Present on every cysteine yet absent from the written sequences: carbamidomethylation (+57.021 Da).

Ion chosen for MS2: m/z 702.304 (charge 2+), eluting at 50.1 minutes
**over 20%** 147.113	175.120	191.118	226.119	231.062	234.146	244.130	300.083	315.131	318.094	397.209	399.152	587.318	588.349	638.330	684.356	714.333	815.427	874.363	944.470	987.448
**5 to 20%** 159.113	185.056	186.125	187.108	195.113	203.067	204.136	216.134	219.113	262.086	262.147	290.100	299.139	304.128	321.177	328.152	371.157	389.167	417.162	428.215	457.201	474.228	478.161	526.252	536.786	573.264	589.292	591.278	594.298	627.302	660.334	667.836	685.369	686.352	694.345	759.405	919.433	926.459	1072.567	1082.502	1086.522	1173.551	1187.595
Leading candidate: DDSVICSTEYSK
Match confidence: 99%
Modified residues: only the fixed ones | Molecular formula: C57H90N14O25S | Intensity explained: 46% | Bonds covered: 10 of 11 | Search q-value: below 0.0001 | Protein match: Laminin subunit alpha (A0A8R2LYW9) | Protein positions: 176-187 | Stretches of unproven order: none
Fragment ions:
  300.083 b(3)-H2O
  874.363 y(7)
  987.448 y(8)
  318.094 b(3)
  231.062 b(2)
  399.152 b(4)-H2O
  714.333 y(6)
  397.209 y(3)
  234.146 y(2)
  147.113 y(1)
  203.067 a(2)
  159.113 internal-SV-CO
  417.162 b(4)
  526.252 y(4)
  627.302 y(5)
  290.100 a(3)
  1086.522 y(9)
  389.167 a(4)
  478.161 internal-CSTE
  216.134 y(2)-H2O
  1173.551 y(10)
  187.108 internal-SV

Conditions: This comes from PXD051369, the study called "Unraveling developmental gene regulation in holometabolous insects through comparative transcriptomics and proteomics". Biological source: Bombyx mori. Conditions of this sample: material: whole animal; time: pupa, day 3 post-pupation; stage: pupa. Enzyme: trypsin. Instrument: Orbitrap Exploris 480; fragmentation: HCD.